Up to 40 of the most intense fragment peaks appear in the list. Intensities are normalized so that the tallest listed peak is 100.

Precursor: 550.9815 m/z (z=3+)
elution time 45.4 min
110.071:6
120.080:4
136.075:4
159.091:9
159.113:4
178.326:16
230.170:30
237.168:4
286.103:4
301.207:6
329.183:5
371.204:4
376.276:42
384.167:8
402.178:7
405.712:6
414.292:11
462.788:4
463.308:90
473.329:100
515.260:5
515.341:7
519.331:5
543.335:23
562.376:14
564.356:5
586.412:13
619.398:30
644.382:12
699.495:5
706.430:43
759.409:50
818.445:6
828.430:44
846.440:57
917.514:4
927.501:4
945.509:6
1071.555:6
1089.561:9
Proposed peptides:
* [+229.1629]-ALETDSVSGVSK[+229.1629] [near certain, 99%]
Chemical formula: C65[13C]8H125N15[15N]2O25
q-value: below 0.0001
Protein: Polycomb protein SUZ12 (SUZ12, Q15022)
Location: 721-732
Organism: Homo sapiens
Precursor neutral mass: 1649.923 Da
Residues whose order the peaks leave open: none
Peak annotations:
m/z 463.308: y2
m/z 846.440: b6
m/z 759.409: b5
m/z 828.430: b6-H2O
m/z 706.430: y5
m/z 376.276: y1
m/z 230.170: tag ion
m/z 619.398: y4
m/z 543.335: b3
m/z 562.376: y3
m/z 644.382: b4
m/z 414.292: b2
m/z 1089.561: b9
m/z 515.341: a3
m/z 945.509: b7
m/z 301.207: b1
m/z 818.445: a6
m/z 1071.555: b9-H2O
m/z 917.514: a7
m/z 927.501: b7-H2O

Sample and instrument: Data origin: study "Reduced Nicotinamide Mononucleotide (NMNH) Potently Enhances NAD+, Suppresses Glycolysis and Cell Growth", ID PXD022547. Organism: Homo sapiens. Proteins extracted in 8 M urea, reduced, alkylated, trypsin digested 14 h, TMT sixplex labelled, pooled, desalted, HPLC fractionated; nano-LC-MS/MS on Orbitrap Fusion Lumos in data-dependent acquisition. Sample conditions: material: cultured cells. Enzymatic digestion was performed using trypsin. Note that the data were acquired on Orbitrap Fusion Lumos with HCD fragmentation.